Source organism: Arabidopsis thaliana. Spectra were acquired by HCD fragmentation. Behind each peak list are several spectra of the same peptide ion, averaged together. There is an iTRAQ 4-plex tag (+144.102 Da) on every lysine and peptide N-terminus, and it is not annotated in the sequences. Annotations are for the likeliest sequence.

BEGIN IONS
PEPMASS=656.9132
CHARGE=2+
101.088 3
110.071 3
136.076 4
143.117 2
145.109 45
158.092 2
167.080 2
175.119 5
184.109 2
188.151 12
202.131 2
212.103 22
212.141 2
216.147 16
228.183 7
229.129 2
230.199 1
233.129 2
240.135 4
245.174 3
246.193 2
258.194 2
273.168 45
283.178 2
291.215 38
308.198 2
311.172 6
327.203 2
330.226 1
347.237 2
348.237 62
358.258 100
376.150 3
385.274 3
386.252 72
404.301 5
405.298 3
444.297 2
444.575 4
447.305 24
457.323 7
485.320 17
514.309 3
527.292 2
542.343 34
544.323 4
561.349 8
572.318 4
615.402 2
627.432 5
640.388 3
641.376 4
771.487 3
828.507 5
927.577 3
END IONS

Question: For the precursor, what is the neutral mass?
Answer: From (m/z − 1.00728) × 2 we get 1311.812 Da.

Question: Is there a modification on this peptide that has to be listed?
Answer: Negative.

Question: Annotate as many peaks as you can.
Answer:
ion	m/z
intact tag	145.109
internal PN-CO	184.109
a1	188.151
internal PN	212.103
b1	216.147
a2	245.174
b2	273.168
y1	291.215
internal PNV	311.172
internal GIVG	327.203
y2-H2O	330.226
y2	348.237
a3	358.258
b3	386.252
y3	447.305
a4	457.323
b4	485.320
b5	542.343
y4-NH3	544.323
y4	561.349
y5-NH3	641.376
y6	771.487
y7	828.507
y8	927.577

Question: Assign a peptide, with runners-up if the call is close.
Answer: AGIVGLPNVGK
Est. probability: 99%

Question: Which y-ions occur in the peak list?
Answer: y1, y2, y3, y4, y6, y7 and y8.

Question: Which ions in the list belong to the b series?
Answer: b1, b2, b3, b4 and b5.

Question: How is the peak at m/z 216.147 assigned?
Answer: m/z 216.147 = b1; the first residue (A), charge 1+.